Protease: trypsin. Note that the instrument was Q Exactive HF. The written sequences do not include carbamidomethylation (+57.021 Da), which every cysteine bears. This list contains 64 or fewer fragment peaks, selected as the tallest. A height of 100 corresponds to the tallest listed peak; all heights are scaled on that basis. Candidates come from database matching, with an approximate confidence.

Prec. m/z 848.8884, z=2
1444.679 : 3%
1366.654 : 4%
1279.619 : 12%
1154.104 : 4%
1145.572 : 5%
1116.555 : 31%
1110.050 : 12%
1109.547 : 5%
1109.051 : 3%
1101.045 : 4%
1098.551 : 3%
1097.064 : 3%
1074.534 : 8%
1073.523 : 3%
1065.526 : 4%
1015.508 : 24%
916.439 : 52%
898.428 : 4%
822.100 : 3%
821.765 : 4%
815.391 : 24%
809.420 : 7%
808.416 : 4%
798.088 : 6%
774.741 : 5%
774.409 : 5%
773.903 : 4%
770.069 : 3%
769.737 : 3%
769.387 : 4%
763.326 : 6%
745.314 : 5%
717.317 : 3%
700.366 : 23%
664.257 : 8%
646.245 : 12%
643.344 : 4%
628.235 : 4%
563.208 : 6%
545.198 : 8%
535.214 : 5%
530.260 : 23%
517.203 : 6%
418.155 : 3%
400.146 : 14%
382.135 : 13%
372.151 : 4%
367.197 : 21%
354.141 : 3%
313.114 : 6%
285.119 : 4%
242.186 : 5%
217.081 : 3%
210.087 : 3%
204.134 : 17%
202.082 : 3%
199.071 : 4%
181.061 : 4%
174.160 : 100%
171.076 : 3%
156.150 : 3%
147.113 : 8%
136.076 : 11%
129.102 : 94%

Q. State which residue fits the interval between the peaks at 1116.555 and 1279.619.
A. Difference 163.064, in line with tyrosine (Y) (residue mass 163.063).

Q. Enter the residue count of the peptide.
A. Number of residues: 16.

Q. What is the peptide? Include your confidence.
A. {"ESGGSYTVTN(+0.98)GIYYGK": "very strong"}

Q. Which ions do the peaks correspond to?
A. y1 (147.113); y2 (204.134); y3 (367.197); y4 (530.260); y5 (643.344); y6 (700.366); y7 (815.391); y8 (916.439); y9 (1015.508); y10 (1116.555); y11 (1279.619); y12 (1366.654); b2 (217.081); b5 (418.155); y1-H2O (129.102); y8-H2O (898.428); y10-H2O (1098.551); b2-H2O (199.071); b4-H2O (313.114); b5-H2O (400.146); b6-H2O (563.208); b7-H2O (664.257); b8-H2O (763.326); int SGG (202.082); imm Y (136.076)

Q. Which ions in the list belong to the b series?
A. b2 and b5.